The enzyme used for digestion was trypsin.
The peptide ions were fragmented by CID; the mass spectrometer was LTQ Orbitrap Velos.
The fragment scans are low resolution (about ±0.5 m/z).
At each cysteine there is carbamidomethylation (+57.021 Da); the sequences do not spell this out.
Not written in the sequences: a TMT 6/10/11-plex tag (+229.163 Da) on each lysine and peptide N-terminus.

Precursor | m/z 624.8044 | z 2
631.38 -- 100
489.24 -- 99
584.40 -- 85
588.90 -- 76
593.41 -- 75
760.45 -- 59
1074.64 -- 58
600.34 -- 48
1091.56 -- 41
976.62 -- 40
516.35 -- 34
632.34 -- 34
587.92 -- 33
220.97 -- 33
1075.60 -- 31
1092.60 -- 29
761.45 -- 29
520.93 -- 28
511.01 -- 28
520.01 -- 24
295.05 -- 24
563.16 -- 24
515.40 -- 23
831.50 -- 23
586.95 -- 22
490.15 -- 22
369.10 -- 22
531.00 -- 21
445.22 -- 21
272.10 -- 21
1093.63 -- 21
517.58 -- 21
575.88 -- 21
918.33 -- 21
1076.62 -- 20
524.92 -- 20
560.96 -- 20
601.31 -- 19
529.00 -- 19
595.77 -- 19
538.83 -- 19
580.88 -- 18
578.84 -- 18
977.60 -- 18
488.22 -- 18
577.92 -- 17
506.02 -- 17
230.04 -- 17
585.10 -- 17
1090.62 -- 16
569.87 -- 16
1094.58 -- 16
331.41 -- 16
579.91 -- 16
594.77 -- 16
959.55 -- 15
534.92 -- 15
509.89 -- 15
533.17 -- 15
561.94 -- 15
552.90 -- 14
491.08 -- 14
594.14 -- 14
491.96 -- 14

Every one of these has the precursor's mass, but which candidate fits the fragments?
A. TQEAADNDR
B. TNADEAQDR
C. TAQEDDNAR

Answer B: TNADEAQDR. Looking at matched b and y ions, we get 5 for A, 10 for B and 3 for C.

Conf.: 99%
Ion assignments: 331.41 (b1), 445.22 (b2), 489.24 (y4), 490.15 (y4 13C), 516.35 (b3), 631.38 (b4), 632.34 (b4 13C), 760.45 (b5), 761.45 (b5 13C), 831.50 (b6), 918.33 (y8), 959.55 (b7), 1074.64 (b8), 1075.60 (b8 13C)